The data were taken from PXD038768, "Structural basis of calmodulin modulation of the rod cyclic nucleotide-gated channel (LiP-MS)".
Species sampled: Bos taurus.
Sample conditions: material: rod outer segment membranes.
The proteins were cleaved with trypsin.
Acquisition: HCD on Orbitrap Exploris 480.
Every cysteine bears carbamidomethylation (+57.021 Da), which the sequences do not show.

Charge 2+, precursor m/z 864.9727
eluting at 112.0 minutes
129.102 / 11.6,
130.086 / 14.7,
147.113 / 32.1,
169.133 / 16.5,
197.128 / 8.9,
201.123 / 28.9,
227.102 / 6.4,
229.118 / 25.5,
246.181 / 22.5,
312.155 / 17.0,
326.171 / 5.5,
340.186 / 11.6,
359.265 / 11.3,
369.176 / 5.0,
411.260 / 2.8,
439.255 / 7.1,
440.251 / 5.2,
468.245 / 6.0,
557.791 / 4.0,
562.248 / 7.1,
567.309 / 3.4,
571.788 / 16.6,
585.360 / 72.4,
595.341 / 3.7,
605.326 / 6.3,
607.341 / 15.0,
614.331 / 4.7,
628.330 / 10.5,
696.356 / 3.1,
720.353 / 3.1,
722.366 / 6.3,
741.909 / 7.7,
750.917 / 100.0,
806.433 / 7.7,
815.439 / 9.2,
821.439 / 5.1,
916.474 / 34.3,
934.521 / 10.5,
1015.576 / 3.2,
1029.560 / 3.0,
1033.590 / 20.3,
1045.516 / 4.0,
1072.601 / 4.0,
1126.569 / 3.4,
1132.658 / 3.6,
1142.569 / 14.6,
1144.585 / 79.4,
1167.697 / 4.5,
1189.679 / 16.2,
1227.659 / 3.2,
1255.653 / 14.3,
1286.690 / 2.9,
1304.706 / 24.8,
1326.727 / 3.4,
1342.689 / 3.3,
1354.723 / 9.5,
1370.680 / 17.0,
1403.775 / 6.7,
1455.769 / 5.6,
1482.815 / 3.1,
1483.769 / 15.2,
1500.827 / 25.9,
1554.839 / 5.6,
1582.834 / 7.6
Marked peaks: 750.917 -> y14 2+; 1144.585 -> b11; 585.360 -> y5; 147.113 -> y1; 201.123 -> a2; 1500.827 -> y14; 229.118 -> b2; 1304.706 -> y12; 246.181 -> y2; 1033.590 -> y9; 1370.680 -> b13; 312.155 -> internal-PVD; 169.133 -> internal-PV-CO; 1189.679 -> y11; 1483.769 -> b14; 130.086 -> y1-NH3; 129.102 -> y1-H2O; 340.186 -> internal-PEL; 359.265 -> y3; 934.521 -> y8; 815.439 -> y15 2+; 197.128 -> internal-PV; 806.433 -> y15-H2O 2+; 741.909 -> y14-H2O 2+; 1582.834 -> b15; 439.255 -> internal-PELV; 1403.775 -> y13; 227.102 -> internal-EP; 722.366 -> y6; 468.245 -> internal-PVDGV; 1455.769 -> a14; 1554.839 -> a15; 326.171 -> b3; 821.439 -> y7; 369.176 -> internal-PVDG; 595.341 -> y11 2+; 1132.658 -> y10; 1126.569 -> b11-H2O; 1342.689 -> a13; 1015.576 -> y9-H2O; 696.356 -> b7; 1482.815 -> y14-H2O; 1286.690 -> y12-H2O
Ranking:
* VEPVDGVVLVDPELVK, carrying a sodium ion in place of a proton (+21.982 Da) at an undetermined site (prob. 0.90)
Protein match: S-arrestin (SAG, P08168) | Protein positions: 38-53 | Observed mass: 1727.931 Da